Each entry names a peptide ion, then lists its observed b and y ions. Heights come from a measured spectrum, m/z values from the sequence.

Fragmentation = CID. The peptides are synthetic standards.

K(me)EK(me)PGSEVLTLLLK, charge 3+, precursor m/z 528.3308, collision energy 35
187.1441 10 y3++
260.1969 170 y2
272.1605 50 b2
284.6763 30 b5++
294.2100 30 y5++
328.1923 60 b6++
373.2809 70 y3
392.7136 639 b7++
400.2862 60 y7++
414.2711 150 b3
442.2478 180 b8++
464.8075 140 y8++
486.3650 160 y4
498.7899 270 b9++
508.3235 170 y9++
511.3239 280 b4
536.8342 20 y10++
549.3137 240 b10++
568.3453 50 b5
585.3607 40 y11++
587.4127 280 y5
605.8557 989 b11++
655.3774 20 b6
656.4160 80 y12++
662.3978 999 b12++
700.4968 300 y6
718.9398 390 b13++
720.9373 180 y13++
784.4199 50 b7
799.5651 130 y7
883.4883 60 b8
928.6077 30 y8
996.5724 40 b9
1169.7140 10 y11
1210.7042 10 b11
1323.7882 30 b12

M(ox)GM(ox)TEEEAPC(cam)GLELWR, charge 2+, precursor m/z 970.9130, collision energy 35
352.0995 10 b3
361.1983 40 y2
474.2823 80 y3
582.1898 30 b5
603.3250 120 y4
711.2324 30 b6
716.4090 20 y5
773.4304 70 y6
840.2750 60 b7
868.8846 10 y14++
911.3121 240 b8
933.4611 30 y7
1030.5139 999 y8
1101.5510 280 y9
1168.3955 20 b10
1230.5936 130 y10
1338.5011 50 b12
1359.6361 120 y11
1467.5437 30 b13
1488.6787 30 y12
1580.6277 30 b14
1589.7264 40 y13
1766.7070 30 b15

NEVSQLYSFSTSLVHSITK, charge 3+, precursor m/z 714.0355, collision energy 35
244.0928 60 b2
343.1612 80 b3
430.1932 10 b4
493.2875 10 y9++
585.3355 10 y5
610.3377 30 y11++
653.8537 100 y12++
671.3359 20 b6
735.3854 210 y13++
791.9274 120 y14++
855.9567 90 y15++
884.5200 10 y8
890.4310 20 b16++
899.4727 849 y16++
949.0069 999 y17++
1013.5282 20 y18++

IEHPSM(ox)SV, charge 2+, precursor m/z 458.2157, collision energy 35
205.1183 437 y2
239.1264 62 b4++
243.1339 125 b2
282.6425 31 b5++
337.1523 125 y6++
352.1537 125 y3
356.1602 94 b6++
380.1928 687 b3
399.6762 999 b7++
401.6736 125 y7++
439.1857 62 y4
536.2385 656 y5
564.2776 125 b5
673.2974 125 y6
711.3130 843 b6
798.3451 531 b7
802.3400 62 y7

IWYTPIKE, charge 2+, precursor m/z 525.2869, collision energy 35
276.1554 50 y2
300.1707 470 b2
451.7604 20 b7++
463.2340 80 b3
468.7449 40 y7++
486.2922 150 y4
564.2817 70 b4
587.3399 170 y5
750.4033 999 y6
774.4185 70 b6
902.5134 40 b7
936.4825 50 y7

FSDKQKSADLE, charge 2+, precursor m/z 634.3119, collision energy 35
235.1077 50 b2
261.1445 130 y2
331.6714 50 y6++
350.1347 40 b3
376.1714 10 y3
411.2112 10 b7++
447.2086 60 y4
459.7482 110 y8++
478.2296 90 b4
504.2433 360 b9++
517.2617 150 y9++
534.2406 70 y5
560.7853 999 b10++
606.2882 190 b5
662.3356 150 y6
734.3832 140 b6
790.3941 110 y7
821.4152 40 b7
892.4523 130 b8
918.4891 100 y8
1007.4792 300 b9
1033.5160 60 y9
1120.5481 50 y10

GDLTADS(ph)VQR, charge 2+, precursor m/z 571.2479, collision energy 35
173.0557 20 b2
175.1190 260 y1
286.1397 230 b3
303.1775 270 y2
342.6393 80 y5++
378.1578 30 y6++
387.1874 490 b4
402.2459 120 y3
428.6817 250 y7++
458.2245 340 b5
485.2237 549 y8++
542.7372 230 y9++
684.2712 769 y5
740.2498 30 b7
755.3083 999 y6
839.3182 70 b8
856.3560 669 y7
967.3768 190 b9
969.4401 20 y8